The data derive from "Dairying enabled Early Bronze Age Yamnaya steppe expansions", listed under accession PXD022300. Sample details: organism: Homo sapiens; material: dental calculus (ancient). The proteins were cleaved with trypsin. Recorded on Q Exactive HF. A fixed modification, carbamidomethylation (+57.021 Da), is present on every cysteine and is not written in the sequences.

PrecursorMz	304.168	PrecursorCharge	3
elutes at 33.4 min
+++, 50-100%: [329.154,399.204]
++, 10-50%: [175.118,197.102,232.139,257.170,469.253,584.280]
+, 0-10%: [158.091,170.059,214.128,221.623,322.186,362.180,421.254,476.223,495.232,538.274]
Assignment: IGRN[Deamidated]FFR (firm)
Molecular formula: C42H63N13O10; Calculated mass: 909.4821 Da; Intensity explained: 75%; Observed mass: 909.482 Da
Peak identities:
- y(6)^2+, 399.20
- int GRN[Deamidated], 329.15
- y(3), 469.25
- y(1), 175.12
- y(4), 584.28
- y(2), 322.19
- int GR, 214.13
- y(1)-NH3, 158.09
- b(4)^2+, 221.62
- y(5)-NH3^2+, 362.18
- int GRN[Deamidated]F, 476.22